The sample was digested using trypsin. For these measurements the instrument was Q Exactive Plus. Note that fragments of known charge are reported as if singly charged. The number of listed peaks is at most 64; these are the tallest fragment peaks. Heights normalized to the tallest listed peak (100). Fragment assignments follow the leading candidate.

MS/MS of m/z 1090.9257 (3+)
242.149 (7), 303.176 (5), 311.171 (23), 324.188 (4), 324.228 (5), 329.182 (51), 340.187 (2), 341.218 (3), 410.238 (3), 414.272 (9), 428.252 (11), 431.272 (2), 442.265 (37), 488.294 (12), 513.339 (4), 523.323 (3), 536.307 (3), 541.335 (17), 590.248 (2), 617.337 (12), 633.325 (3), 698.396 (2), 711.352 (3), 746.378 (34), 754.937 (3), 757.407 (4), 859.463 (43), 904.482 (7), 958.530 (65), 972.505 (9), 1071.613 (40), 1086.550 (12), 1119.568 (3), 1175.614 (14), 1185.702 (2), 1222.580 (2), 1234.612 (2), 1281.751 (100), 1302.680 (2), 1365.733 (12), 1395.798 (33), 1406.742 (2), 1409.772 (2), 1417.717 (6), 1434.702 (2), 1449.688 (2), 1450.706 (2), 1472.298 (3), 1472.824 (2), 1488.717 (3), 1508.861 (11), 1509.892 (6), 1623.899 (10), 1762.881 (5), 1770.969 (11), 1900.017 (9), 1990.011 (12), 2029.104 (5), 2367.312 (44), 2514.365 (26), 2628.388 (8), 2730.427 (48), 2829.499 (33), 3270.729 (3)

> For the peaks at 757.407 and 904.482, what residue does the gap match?
Difference 147.075, in line with phenylalanine (F) (residue mass 147.068).

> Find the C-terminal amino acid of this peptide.
Residue: arginine (R).

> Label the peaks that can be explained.
303.18 is y3 +GAR | 431.27 is y4 +K | 488.29 is y5 +G | 617.34 is y6 +E | 746.38 is y7 +E | 859.46 is y8 +L | 958.53 is y9 +V | 1071.61 is y10 +L | 536.31 is y10^2+ | 1281.75 is y12 +PL | 1395.80 is y13 +N | 698.40 is y13^2+ | 1508.86 is y14 +I | 754.94 is y14^2+ | 1623.90 is y15 +D | 1770.97 is y16 +F | 1900.02 is y17 +E | 2367.31 is y21 | 2514.37 is y22 +F | 2730.43 is y24 +TD | 1365.73 is y24^2+ | 2829.50 is y25 +V | 329.18 is b3 +LSQ | 442.27 is b4 +L | 541.34 is b5 +V | 757.41 is b7 +TD | 904.48 is b8 +F | 1762.88 is b15 | 1990.01 is b17 +IN | 1406.74 is y25-17^2+ | 311.17 is b3-18 | 523.32 is b5-18 | 414.27 is a4 | 513.34 is a5 | 242.15 is internal QL | 324.23 is internal PLL | 340.19 is internal PEI | 341.22 is internal QLV | 428.25 is internal SQLV

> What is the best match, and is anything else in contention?
LSQLVTDFPEIKEFDINPLLVLEEGKGAR (very high, 99%)

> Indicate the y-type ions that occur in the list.
y3, y4, y5, y6, y7, y8, y9, y10, y12, y13, y14, y15, y16, y17, y21, y22, y24 and y25.